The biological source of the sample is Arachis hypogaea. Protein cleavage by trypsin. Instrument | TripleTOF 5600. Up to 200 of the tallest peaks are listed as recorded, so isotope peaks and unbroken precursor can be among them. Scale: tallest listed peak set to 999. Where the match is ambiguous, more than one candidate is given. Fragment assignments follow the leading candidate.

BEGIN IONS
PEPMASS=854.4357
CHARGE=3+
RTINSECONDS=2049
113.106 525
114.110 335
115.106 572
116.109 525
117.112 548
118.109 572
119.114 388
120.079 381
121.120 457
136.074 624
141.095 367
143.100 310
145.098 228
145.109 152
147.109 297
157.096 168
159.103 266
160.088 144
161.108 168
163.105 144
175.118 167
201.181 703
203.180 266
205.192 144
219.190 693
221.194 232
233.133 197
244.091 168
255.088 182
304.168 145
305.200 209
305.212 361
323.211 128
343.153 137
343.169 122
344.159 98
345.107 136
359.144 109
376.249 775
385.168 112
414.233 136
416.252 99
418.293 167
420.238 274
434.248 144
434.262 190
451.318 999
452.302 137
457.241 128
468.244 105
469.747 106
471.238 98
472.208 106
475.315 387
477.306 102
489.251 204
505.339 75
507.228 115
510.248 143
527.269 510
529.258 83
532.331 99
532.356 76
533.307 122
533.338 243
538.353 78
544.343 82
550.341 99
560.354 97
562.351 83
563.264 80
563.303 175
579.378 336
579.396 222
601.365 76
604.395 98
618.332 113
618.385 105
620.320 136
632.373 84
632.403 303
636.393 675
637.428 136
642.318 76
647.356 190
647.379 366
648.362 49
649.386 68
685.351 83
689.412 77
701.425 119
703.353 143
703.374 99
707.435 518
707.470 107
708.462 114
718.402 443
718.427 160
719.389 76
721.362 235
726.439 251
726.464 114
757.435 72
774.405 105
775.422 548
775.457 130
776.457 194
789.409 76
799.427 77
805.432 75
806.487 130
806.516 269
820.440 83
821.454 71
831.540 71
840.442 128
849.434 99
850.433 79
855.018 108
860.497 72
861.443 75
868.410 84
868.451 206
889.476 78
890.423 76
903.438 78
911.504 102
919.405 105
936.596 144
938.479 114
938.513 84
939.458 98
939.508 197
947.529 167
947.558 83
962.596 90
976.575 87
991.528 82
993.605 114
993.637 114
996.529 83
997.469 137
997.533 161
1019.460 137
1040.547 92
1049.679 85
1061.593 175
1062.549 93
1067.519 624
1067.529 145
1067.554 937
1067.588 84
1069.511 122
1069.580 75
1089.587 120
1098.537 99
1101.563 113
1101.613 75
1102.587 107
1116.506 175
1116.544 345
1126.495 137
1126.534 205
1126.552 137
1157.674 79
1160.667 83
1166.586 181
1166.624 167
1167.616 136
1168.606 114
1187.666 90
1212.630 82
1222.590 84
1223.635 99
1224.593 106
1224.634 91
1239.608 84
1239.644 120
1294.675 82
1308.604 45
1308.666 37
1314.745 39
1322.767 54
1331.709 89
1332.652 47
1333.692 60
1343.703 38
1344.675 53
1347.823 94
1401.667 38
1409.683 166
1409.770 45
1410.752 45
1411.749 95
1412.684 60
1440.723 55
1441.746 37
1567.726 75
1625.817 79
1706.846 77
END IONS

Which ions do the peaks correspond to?
451.32: y1
579.38: y2
726.44: y3
936.60: y5
993.61: y6
718.40: y10(2+)
434.26: b1
563.30: b2
620.32: b3
721.36: b4
868.45: b5
997.47: b6
1126.53: b7
1239.61: b8
562.35: y2-NH3
976.58: y6-NH3
991.53: y15-NH3(2+)
703.35: b4-H2O
1308.60: b9-H2O
840.44: a5
305.21: whole tag
113.11: reporter
114.11: reporter
115.11: reporter
116.11: reporter
117.11: reporter
118.11: reporter
119.11: reporter
121.12: reporter

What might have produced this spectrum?
1) (+304.21)-EEGTFEELSNQGPLFQK(+304.21), 99%

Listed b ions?
b1, b2, b3, b4, b5, b6, b7 and b8.

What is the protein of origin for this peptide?
ABC-type xenobiotic transporter (Ahy_A10g051313, A0A445BCC1), residues 825 to 841; the same sequence is also encoded elsewhere (other genes: 1).